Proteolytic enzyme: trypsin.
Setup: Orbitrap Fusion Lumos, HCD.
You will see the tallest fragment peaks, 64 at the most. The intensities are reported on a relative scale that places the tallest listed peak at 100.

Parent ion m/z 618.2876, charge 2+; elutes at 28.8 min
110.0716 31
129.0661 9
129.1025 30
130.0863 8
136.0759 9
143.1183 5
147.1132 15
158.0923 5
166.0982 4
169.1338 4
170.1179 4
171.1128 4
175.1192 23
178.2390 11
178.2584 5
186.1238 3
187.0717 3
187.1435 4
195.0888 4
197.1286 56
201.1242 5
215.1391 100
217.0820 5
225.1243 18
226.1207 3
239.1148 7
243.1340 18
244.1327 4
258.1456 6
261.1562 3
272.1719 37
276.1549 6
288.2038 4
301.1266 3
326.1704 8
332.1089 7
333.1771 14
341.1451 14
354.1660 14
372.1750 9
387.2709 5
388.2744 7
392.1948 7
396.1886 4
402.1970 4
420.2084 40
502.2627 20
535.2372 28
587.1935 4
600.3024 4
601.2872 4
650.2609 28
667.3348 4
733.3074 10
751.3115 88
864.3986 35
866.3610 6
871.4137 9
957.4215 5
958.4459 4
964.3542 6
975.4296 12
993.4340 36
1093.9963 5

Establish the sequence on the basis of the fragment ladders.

At charge 2+, a precursor m/z of 618.2876 gives a neutral mass of 1234.561 Da.

The y ions, taken from the C-terminus, build up from water plus a proton (19.018):
y1 147.1132: +128.0954 = K
y2 276.1549: +129.0417 = E
y3 333.1771: +57.0222 = G
y4 420.2084: +87.0313 = S
y5 535.2372: +115.0288 = D
y6 650.2609: +115.0237 = D
y7 751.3115: +101.0506 = T
y8 864.3986: +113.0871 = L/I
y9 993.4340: +129.0354 = E
From the final y ion to the whole peptide (MH+): 242.13 = maybe E + L/I, or K + N; order not shown

b ions in order from the N-terminus, measured from a proton (1.007):
b2 243.1340: +242.1267 = maybe E + L/I, or K + N; order not shown
b3 372.1750: +129.0410 = E

The steps fix [gap 242.1267]ELTDDSGEK, where a mass stands for residues that they leave open. L = Leu or Ile.

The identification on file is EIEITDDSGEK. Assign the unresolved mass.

Gap 242.1267 -> EI (242.127)
The peptide's calculated mass is 1234.556 Da.

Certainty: very high
Labelled peaks: {"215.1391": "a2", "751.3115": "y7", "420.2084": "y4", "993.4340": "y9", "864.3986": "y8", "129.1025": "y1-H2O", "535.2372": "y5", "650.2609": "y6", "243.1340": "b2", "225.1243": "b2-H2O", "147.1132": "y1", "354.1660": "b3-H2O", "333.1771": "y3", "975.4296": "y9-H2O", "733.3074": "y7-H2O", "372.1750": "b3", "130.0863": "y1-NH3", "332.1089": "int TDD", "258.1456": "y2-H2O", "276.1549": "y2", "217.0820": "int TD", "402.1970": "y4-H2O", "187.0717": "int GE"}